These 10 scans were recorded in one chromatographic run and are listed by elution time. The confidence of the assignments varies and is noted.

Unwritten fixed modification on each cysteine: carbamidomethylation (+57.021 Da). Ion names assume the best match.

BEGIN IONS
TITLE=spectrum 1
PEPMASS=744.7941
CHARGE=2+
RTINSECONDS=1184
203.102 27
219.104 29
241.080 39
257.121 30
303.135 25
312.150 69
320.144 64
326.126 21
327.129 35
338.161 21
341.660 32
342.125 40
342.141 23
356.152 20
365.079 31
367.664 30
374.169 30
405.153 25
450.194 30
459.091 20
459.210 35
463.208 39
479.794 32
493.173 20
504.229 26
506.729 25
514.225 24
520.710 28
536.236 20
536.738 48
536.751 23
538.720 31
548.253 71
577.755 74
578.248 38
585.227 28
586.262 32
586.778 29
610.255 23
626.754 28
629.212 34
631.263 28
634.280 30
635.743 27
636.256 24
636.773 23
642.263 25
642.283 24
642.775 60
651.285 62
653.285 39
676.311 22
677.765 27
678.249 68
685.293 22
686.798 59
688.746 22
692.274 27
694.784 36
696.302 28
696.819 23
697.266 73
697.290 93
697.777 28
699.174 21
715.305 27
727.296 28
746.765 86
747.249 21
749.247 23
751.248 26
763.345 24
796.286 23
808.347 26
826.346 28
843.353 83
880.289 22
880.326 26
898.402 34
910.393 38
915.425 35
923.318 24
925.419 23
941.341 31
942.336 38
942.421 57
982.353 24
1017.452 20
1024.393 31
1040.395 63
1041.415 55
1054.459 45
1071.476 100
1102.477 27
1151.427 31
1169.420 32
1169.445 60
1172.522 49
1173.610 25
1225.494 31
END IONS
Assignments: 320.14 y3 +TEA | 548.25 y5 +VE | 676.31 y6 +Q | 763.35 y7 +S | 941.34 b9 | 1040.40 b10 +V | 1169.45 b11 +E | 1017.45 y10-H2O | 365.08 b3-H2O | 356.15 b4-H3PO4 | 715.31 b8-H3PO4 | 843.35 b9-H3PO4 | 923.32 b9-H2O | 942.42 b10-H3PO4 | 1071.48 b11-H3PO4 | 1151.43 b11-H2O | 1172.52 b12-H3PO4 | 459.21 internal VETE
Likeliest peptide: S[Phospho]NTAGSQSQVETEA, moderate or SNTAGS[Phospho]QSQVETEA, very low

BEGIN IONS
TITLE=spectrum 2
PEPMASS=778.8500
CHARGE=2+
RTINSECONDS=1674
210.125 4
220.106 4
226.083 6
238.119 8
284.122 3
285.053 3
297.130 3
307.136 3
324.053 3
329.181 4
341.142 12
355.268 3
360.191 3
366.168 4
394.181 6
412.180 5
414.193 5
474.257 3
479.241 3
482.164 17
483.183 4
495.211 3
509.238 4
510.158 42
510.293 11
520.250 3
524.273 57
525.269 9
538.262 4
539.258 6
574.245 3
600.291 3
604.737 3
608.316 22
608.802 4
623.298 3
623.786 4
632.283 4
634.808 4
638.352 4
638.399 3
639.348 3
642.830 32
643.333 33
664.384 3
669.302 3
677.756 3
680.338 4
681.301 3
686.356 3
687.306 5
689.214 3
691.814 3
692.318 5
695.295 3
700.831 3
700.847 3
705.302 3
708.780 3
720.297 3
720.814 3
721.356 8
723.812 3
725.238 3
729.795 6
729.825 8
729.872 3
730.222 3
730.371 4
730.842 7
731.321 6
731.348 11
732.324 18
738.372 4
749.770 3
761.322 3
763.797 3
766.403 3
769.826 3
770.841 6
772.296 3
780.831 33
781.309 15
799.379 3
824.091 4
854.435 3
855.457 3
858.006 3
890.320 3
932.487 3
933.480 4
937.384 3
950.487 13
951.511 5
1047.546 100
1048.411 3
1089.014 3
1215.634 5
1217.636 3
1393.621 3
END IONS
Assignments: 510.29 y4 | 638.35 y5 +Q | 766.40 y6 +Q | 950.49 y8 +PS | 1047.55 y9 +P | 524.27 y9²⁺ | 1215.63 y11 +PA | 608.32 y11²⁺ | 691.81 y12²⁺ +S[Phospho] | 510.16 b5 | 932.49 y8-H2O | 933.48 y8-NH3 | 642.83 y12-H3PO4²⁺ | 686.36 y13-H3PO4²⁺ | 324.05 b3-H2O | 341.14 b4-H3PO4 | 412.18 b5-H3PO4 | 509.24 b6-H3PO4 | 482.16 a5 | 729.87 precursor-H3PO4²⁺ | 329.18 internal QSL | 538.26 internal PPSQQ | 643.33 y12-H3PO4²⁺ M+1 | 692.32 y12²⁺ M+1 | 730.37 precursor-H3PO4²⁺ M+1
Likeliest peptide: SSS[Phospho]PAPPSQQSLYK, very high
Modifications: phosphorylation on S3; Precursor mass error: -4.2 ppm; Intensity explained: 53%; Cleavages seen: 7 of 13; Stretches of unproven order: P4-A5, P7-S8, S11-K14

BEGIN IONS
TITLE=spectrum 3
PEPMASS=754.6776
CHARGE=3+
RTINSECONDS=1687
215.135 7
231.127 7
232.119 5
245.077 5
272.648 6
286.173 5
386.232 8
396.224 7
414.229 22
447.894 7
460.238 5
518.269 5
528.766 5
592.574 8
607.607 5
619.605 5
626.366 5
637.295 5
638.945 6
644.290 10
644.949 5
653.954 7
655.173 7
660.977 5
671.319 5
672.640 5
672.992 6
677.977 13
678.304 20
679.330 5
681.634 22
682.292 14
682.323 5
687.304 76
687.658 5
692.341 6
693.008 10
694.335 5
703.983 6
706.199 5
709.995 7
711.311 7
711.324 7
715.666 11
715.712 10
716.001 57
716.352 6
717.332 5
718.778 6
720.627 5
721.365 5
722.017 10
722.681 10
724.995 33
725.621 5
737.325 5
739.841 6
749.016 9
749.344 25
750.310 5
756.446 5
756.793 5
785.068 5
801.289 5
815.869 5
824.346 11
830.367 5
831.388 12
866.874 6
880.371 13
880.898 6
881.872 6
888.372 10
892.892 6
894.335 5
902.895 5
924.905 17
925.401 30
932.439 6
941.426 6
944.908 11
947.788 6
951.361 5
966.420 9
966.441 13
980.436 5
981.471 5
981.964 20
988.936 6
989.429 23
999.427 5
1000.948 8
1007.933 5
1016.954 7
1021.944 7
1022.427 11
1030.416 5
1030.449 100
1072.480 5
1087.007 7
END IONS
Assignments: 460.24 y4 | 924.91 y16²⁺ | 988.94 y17²⁺ +Q | 286.17 b3 +TAL | 414.23 b4 +Q | 528.77 b9²⁺ | 815.87 b14²⁺ | 1030.45 b18²⁺ | 1087.01 b19²⁺ +I | 980.44 y17-NH3²⁺ | 1072.48 y19-NH3²⁺ | 396.22 b4-H2O | 749.34 b13-H2O²⁺ | 892.89 b16-H2O²⁺ | 981.47 b18-H3PO4²⁺ | 1021.94 b18-NH3²⁺ | 722.02 precursor-H3PO4³⁺ | 749.02 precursor-NH3³⁺ | 925.40 y16²⁺ M+1
Likeliest peptide: TALQPLKHS[Phospho]DSKEDDGQEIA, moderate or TALQPLKHSDS[Phospho]KEDDGQEIA, very low

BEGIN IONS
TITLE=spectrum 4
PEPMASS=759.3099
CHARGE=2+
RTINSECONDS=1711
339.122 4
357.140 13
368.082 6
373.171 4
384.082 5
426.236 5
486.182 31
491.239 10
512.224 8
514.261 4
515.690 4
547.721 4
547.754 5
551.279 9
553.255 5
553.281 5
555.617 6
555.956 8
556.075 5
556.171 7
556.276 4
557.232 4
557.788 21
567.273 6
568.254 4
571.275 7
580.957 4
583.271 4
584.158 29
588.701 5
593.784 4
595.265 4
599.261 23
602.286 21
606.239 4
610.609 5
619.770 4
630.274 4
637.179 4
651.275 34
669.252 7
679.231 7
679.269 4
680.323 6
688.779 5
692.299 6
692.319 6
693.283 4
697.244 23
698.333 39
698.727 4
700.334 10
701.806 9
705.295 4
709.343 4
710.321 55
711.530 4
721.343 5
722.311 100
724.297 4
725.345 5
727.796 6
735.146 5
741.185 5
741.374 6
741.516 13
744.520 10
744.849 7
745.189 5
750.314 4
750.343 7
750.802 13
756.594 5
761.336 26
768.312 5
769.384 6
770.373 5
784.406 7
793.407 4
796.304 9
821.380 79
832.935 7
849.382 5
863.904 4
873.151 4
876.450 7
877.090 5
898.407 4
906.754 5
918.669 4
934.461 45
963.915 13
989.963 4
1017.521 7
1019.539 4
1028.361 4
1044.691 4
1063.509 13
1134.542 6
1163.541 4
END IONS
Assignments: 491.24 y4 | 651.28 y5 +C | 722.31 y6 +A | 821.38 y7 +V | 934.46 y8 +L | 1063.51 y9 +E | 1134.54 y10 +A | 384.08 b3 +SES[Phospho] | 584.16 b5 +AE | 697.24 b6 +L | 796.30 b7 +V | 373.17 y3-NH3 | 705.30 y6-NH3 | 602.29 y11-H3PO4²⁺ | 357.14 b4-H3PO4 | 486.18 b5-H3PO4 | 599.26 b6-H3PO4 | 679.23 b6-H2O | 698.33 b7-H3PO4 | 768.31 a7 | 710.32 precursor-H3PO4²⁺ | 750.31 precursor-H2O²⁺ | 750.80 precursor-NH3²⁺ | 368.08 internal ES[Phospho]A
Likeliest peptide: SES[Phospho]AELVACTQDK, moderate or S[Phospho]ESAELVACTQDK, very low

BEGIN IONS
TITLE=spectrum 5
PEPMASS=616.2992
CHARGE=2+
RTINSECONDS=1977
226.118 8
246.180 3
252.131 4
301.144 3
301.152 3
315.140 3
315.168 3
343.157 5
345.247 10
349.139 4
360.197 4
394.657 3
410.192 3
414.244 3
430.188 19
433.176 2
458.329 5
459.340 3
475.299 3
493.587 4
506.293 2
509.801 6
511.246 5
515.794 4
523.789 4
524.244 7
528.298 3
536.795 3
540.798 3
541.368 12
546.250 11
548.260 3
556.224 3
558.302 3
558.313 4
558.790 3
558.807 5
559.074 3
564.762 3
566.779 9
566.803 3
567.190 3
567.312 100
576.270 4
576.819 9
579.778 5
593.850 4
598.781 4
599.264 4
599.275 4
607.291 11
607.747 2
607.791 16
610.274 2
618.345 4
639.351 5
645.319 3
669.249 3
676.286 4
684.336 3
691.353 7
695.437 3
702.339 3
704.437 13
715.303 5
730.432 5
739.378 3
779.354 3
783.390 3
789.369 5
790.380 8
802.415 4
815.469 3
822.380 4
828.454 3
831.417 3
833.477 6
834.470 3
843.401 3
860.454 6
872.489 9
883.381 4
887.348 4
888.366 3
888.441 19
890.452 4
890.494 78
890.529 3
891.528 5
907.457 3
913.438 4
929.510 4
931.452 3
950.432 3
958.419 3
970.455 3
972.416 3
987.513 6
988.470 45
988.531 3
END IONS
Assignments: 246.18 y2 +VK | 345.25 y3 +V | 458.33 y4 +L | 639.35 y5 +T[Phospho] | 802.42 y6 +Y | 931.45 y7 +E | 988.47 y8 +G | 558.79 y9²⁺ +K | 301.15 b3 +DKG | 430.19 b4 +E | 887.35 b7 +YT[Phospho]L | 541.37 y5-H3PO4 | 704.44 y6-H3PO4 | 833.48 y7-H3PO4 | 913.44 y7-H2O | 890.49 y8-H3PO4 | 970.46 y8-H2O | 509.80 y9-H3PO4²⁺ | 226.12 b2-H2O | 676.29 b6-H3PO4 | 789.37 b7-H3PO4 | 888.44 b8-H3PO4 | 987.51 b9-H3PO4 | 567.31 precursor-H3PO4²⁺ | 607.29 precursor-H2O²⁺ | 607.79 precursor-NH3²⁺
Likeliest peptide: DKGEYT[Phospho]LVVK, very high
Modifications: phosphorylation on T6; Precursor mass error: -4.8 ppm; Intensity explained: 58%; Cleavages seen: 8 of 9; Stretches of unproven order: V9-K10

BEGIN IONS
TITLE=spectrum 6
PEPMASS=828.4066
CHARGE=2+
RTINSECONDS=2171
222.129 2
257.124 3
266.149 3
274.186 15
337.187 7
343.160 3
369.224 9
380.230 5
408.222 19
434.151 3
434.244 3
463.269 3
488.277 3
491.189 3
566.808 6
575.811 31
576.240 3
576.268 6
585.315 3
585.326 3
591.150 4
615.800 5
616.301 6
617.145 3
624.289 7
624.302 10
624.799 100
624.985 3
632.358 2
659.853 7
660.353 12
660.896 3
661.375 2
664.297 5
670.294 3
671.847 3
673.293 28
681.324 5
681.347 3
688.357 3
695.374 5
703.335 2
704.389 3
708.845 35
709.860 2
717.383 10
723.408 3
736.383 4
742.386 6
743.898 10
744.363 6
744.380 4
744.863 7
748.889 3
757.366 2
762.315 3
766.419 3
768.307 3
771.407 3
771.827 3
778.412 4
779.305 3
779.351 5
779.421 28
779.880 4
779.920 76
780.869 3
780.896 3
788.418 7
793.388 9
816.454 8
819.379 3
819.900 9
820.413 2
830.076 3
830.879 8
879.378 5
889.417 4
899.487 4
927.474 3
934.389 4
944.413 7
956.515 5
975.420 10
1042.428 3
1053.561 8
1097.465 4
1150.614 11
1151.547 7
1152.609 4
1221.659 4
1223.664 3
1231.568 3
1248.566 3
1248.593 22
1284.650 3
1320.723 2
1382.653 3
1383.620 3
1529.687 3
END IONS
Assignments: 274.19 y2 +VR | 488.28 y4 +VD | 717.38 y6 +TQ | 816.45 y7 +V | 1151.55 y10 +PGT[Phospho] | 576.27 y10²⁺ | 1248.59 y11 +P | 624.80 y11²⁺ | 708.85 y13²⁺ +PA | 744.36 y14²⁺ +A | 337.19 b4 | 408.22 b5 +A | 899.49 y8-H3PO4 | 956.52 y9-H3PO4 | 1053.56 y10-H3PO4 | 1150.61 y11-H3PO4 | 1231.57 y11-NH3 | 575.81 y11-H3PO4²⁺ | 615.80 y11-H2O²⁺ | 1221.66 y12-H3PO4 | 659.85 y13-H3PO4²⁺ | 695.37 y14-H3PO4²⁺ | 743.90 y15-H3PO4²⁺ | 742.39 b9-H3PO4 | 1284.65 b14-H3PO4 | 380.23 a5 | 779.42 precursor-H3PO4²⁺ | 819.90 precursor-NH3²⁺ | 266.15 internal PAP | 343.16 internal QVD | 616.30 y11-H2O²⁺ M+1 | 744.86 y14²⁺ M+1
Likeliest peptide: APAPAPPGT[Phospho]VTQVDVR, very high
Modifications: phosphorylation on T9; Precursor mass error: -5.6 ppm; Intensity explained: 52%; Cleavages seen: 9 of 15; Stretches of unproven order: A1-P2, P7-T9, T11-Q12, V13-D14, V15-R16

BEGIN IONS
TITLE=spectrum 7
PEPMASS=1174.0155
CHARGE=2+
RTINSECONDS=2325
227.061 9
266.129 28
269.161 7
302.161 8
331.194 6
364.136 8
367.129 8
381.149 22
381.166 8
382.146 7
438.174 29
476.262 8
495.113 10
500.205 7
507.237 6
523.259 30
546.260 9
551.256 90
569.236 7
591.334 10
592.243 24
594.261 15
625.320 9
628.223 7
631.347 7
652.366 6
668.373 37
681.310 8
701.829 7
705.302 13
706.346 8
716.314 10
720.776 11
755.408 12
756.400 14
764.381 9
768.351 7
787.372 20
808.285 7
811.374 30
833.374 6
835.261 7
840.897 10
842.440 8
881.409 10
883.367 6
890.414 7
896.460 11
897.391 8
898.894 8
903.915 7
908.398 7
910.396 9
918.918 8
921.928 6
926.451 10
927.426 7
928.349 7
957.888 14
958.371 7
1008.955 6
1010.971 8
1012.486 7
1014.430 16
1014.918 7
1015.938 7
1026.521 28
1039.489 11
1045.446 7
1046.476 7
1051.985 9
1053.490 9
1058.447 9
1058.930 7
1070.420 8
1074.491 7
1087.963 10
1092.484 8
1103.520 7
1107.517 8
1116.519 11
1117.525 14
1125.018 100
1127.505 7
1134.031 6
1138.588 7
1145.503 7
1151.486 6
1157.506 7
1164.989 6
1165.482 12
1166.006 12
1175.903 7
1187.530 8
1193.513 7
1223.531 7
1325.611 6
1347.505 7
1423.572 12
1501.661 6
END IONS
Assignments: 668.37 y6 | 755.41 y7 +S | 842.44 y8 +S | 1026.52 y10 +PS | 1193.51 y11 +S[Phospho] | 1423.57 y13 +DD | 898.89 y16²⁺ +PYI | 266.13 b2 +HQ | 381.15 b3 +D | 438.17 b4 +G | 551.26 b5 +L | 811.37 b7 +PY | 1039.49 b9 +ID | 1325.61 y13-H3PO4 | 569.24 b10-NH3²⁺ | 1223.53 b11-H3PO4 | 908.40 b17-H3PO4²⁺ | 1051.99 b20-H3PO4²⁺ | 523.26 a5 | 1125.02 precursor-H3PO4²⁺ | 1164.99 precursor-H2O²⁺ | 1165.48 precursor-NH3²⁺ | 495.11 internal DDS[Phospho]P
Likeliest peptide: HQDGLPYIDDS[Phospho]PSSSPHLSSK, very high
Modifications: phosphorylation on S11; Precursor mass error: -0.0 ppm; Intensity explained: 44%; Cleavages seen: 12 of 20; Stretches of unproven order: H1-Q2, P6-Y7, P12-S13, P16-K21

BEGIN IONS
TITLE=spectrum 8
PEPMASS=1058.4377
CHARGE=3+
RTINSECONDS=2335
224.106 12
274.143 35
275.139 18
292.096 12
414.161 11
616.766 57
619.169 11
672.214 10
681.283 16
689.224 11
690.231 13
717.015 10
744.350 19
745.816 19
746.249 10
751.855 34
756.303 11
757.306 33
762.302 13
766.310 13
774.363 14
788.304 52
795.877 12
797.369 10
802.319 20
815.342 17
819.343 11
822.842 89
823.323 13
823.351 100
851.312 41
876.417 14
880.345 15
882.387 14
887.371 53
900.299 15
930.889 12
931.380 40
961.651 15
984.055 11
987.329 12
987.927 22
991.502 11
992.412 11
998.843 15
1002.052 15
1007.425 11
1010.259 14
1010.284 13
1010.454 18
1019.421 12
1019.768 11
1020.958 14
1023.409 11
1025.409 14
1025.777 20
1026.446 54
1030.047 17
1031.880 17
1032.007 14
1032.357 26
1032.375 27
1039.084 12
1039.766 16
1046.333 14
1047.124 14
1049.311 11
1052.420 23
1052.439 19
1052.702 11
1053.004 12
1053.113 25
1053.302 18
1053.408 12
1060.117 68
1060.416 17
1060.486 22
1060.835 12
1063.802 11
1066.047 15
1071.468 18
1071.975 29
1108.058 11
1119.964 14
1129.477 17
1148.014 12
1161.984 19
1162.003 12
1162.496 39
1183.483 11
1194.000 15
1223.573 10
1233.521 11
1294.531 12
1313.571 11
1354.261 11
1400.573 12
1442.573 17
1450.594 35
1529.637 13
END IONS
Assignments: 274.14 y3 +PGT | 851.31 y8 | 1007.43 y9 +R | 616.77 y11²⁺ +PQ | 681.28 y12²⁺ +E | 745.82 y13²⁺ +E | 822.84 y15²⁺ +PG | 887.37 y16²⁺ +E | 930.89 y17²⁺ +S | 1071.47 y20²⁺ +PAL | 689.22 b7 | 788.30 b8 +V | 1032.38 b10 +ED | 1313.57 b13 +PAL | 1400.57 b14 +S | 1529.64 b15 +E | 1162.00 b22²⁺ | 1450.59 b27²⁺ | 1119.96 y21-H2O²⁺ | 672.21 b7-NH3 | 1025.78 precursor-H3PO4³⁺ | 1052.44 precursor-H2O³⁺ | 823.35 y15²⁺ M+1 | 1071.98 y20²⁺ M+1
Likeliest peptide: DGGSEDQVEDPALSEPGEEPQRPS[Phospho]PSEPGT, moderate or DGGSEDQVEDPALSEPGEEPQRPSPS[Phospho]EPGT, very low

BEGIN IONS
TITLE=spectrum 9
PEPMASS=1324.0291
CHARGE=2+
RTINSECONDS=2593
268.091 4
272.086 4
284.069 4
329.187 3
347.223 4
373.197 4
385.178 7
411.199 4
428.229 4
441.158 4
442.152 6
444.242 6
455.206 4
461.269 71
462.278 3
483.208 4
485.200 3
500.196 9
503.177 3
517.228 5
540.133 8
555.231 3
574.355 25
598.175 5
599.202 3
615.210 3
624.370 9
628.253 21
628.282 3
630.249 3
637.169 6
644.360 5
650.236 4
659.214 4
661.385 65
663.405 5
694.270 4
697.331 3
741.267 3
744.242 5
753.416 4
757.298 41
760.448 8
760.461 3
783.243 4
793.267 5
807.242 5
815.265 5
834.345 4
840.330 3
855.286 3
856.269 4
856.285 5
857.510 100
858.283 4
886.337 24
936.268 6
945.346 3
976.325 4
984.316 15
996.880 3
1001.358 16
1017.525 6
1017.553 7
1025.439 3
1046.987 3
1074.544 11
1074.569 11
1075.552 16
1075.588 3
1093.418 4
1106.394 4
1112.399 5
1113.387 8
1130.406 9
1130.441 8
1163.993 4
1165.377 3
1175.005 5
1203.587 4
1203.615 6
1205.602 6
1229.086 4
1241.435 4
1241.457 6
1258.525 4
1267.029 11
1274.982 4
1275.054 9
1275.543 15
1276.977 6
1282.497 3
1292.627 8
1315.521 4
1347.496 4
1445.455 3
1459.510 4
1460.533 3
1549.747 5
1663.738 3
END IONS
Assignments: 347.22 y3 +LSK | 461.27 y4 +N | 574.36 y5 +I | 661.39 y6 +S | 760.46 y7 +V | 857.51 y8 +P | 1017.55 y9 +C | 1074.57 y10 +G | 1203.62 y11 +E | 1663.74 y15 | 1025.44 y18²⁺ +QEE | 598.18 b5 | 855.29 b7 +QE | 984.32 b8 +E | 444.24 y4-NH3 | 644.36 y6-NH3 | 385.18 b4-H3PO4 | 500.20 b5-H3PO4 | 628.25 b6-H3PO4 | 757.30 b7-H3PO4 | 886.34 b8-H3PO4 | 1001.36 b9-H3PO4 | 1130.41 b10-H3PO4 | 1275.05 precursor-H3PO4²⁺ | 1315.52 precursor-NH3²⁺ | 624.37 internal PVSINL
Likeliest peptide: S[Phospho]DISDQEEDEESEGCPVSINLSK, low or SDIS[Phospho]DQEEDEESEGCPVSINLSK, very low

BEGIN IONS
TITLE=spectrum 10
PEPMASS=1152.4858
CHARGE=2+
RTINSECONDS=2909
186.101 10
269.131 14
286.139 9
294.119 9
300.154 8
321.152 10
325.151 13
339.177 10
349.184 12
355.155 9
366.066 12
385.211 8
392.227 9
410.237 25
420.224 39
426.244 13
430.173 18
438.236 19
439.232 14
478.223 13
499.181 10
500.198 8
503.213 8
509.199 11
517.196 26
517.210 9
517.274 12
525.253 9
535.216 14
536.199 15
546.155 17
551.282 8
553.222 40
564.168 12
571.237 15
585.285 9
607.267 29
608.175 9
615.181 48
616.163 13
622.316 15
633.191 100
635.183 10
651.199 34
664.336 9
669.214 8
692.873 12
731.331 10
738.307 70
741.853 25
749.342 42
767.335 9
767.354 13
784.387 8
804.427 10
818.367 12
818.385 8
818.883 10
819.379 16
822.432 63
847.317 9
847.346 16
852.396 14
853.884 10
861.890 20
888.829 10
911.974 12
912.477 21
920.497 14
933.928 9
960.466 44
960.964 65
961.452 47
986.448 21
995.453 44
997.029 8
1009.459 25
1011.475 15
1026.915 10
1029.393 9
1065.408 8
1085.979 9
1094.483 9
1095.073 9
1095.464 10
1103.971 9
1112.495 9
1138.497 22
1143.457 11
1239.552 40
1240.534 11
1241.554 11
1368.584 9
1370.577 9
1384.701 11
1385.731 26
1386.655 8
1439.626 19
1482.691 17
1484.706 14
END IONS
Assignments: 349.18 y3 +SSR | 478.22 y4 +E | 607.27 y5 +E | 738.31 y6 +M | 1009.46 y9 +GTI | 1138.50 y10 +E | 1239.55 y11 +T | 1368.58 y12 +E | 1439.63 y13 +A | 818.39 y15²⁺ +PV | 861.89 y16²⁺ +S | 960.96 y18²⁺ +PT | 669.21 b6 | 1065.41 b10 | 995.45 y19-H3PO4²⁺ | 366.07 b3-H2O | 564.17 b5-H2O | 571.24 b6-H3PO4 | 651.20 b6-H2O | 767.35 b8-H3PO4 | 847.32 b8-H2O | 1143.46 precursor-H2O²⁺ | 286.14 internal PTS | 300.15 internal VAE | 503.21 internal IMEE | 818.88 y15²⁺ M+1 | 819.38 y15²⁺ M+2
Likeliest peptide: ESS[Phospho]PTSPVAETEGTIMEESSR, high or ES[Phospho]SPTSPVAETEGTIMEESSR, very low
Modifications: phosphorylation on S3; Precursor mass error: +2.5 ppm; Intensity explained: 31%; Cleavages seen: 12 of 20; Stretches of unproven order: E1-S3, P4-T5, P7-V8, G13-I15, S19-R21

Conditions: Sample organism: Homo sapiens. Tissue ground in liquid nitrogen, Triton X-100 lysis, TCA precipitation, trypsin digestion; IMAC phosphopeptide enrichment for phosphoproteome; nanoElute nanoLC on 25 cm C18 column, timsTOF Pro in PASEF mode. Digest: trypsin.